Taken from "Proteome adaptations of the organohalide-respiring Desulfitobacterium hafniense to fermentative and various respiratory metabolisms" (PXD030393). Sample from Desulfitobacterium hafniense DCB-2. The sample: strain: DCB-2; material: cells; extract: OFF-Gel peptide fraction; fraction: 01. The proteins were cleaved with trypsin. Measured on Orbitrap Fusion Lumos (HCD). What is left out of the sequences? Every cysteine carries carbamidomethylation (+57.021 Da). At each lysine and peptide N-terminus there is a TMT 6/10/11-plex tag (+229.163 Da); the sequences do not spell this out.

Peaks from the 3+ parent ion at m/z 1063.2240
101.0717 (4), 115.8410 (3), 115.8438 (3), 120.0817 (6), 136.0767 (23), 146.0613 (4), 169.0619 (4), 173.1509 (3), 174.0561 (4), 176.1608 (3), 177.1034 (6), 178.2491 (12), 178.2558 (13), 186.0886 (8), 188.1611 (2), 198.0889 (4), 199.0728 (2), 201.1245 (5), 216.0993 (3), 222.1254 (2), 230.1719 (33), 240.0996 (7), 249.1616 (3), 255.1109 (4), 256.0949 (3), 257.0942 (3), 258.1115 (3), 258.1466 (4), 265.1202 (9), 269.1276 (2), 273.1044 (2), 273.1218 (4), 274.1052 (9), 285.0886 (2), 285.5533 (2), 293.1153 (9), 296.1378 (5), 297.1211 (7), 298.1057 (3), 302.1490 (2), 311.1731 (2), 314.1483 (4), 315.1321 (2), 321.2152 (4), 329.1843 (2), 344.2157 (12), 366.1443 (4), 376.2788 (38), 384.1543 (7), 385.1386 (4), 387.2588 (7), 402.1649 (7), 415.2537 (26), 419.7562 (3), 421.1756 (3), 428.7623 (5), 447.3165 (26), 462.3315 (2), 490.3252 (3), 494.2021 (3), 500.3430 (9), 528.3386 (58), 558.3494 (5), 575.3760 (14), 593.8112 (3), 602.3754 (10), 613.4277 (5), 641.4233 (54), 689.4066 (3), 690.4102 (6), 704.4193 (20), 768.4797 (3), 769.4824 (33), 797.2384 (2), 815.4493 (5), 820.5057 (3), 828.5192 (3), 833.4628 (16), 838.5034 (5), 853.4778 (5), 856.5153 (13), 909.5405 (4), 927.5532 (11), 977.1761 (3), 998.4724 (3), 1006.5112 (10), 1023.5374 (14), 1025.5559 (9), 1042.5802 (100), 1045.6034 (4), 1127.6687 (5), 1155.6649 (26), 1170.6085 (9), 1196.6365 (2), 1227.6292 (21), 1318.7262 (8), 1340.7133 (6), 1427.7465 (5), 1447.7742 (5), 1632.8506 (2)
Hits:
  NALIQSADIYEQGQSLGFW(+3.99)EEQAK | 90%
Formula: C136[13C]8H221N33[15N]2O46
Monoisotopic mass: 3186.6239 Da
Error: +8.2 ppm
Intensity explained: 82%
Bond coverage: 22 of 23
Protein's organism: Desulfitobacterium hafniense
Stretches of unproven order: Q12-G13
Fragment matches: 376.2788 -> y1, 447.3165 -> y2, 575.3760 -> y3, 704.4193 -> y4, 833.4628 -> y5, 1023.5374 -> y6, 1170.6085 -> y7, 1227.6292 -> y8, 1340.7133 -> y9, 1427.7465 -> y10, 344.2157 -> b1, 415.2537 -> b2, 528.3386 -> b3, 641.4233 -> b4, 769.4824 -> b5, 856.5153 -> b6, 927.5532 -> b7, 1042.5802 -> b8, 1155.6649 -> b9, 1318.7262 -> b10, 1447.7742 -> b11, 1632.8506 -> b13, 558.3494 -> y3-NH3, 815.4493 -> y5-H2O, 1006.5112 -> y6-NH3, 838.5034 -> b6-H2O, 909.5405 -> b7-H2O, 1025.5559 -> b8-NH3, 387.2588 -> a2, 500.3430 -> a3, 613.4277 -> a4, 828.5192 -> a6, 1127.6687 -> a9, 186.0886 -> internal QG, 198.0889 -> internal QS-H2O, 201.1245 -> internal SL, 216.0993 -> internal QS, 240.0996 -> internal EQ-H2O, 255.1109 -> internal GQS-H2O, 256.0949 -> internal SAD-H2O, 258.1115 -> internal EQ, 258.1466 -> internal SLG, 265.1202 -> internal YE-CO, 273.1218 -> internal GQS, 274.1052 -> internal SAD, 293.1153 -> internal YE, 297.1211 -> internal EQG-H2O, 311.1731 -> internal IQS-H2O, 314.1483 -> internal QGQ, 315.1321 -> internal EQG, 329.1843 -> internal IQS, 402.1649 -> internal QSAD, 421.1756 -> internal YEQ, 101.0717 -> Imm-Q, 120.0817 -> Imm-F, 136.0767 -> Imm-Y, 230.1719 -> tag ion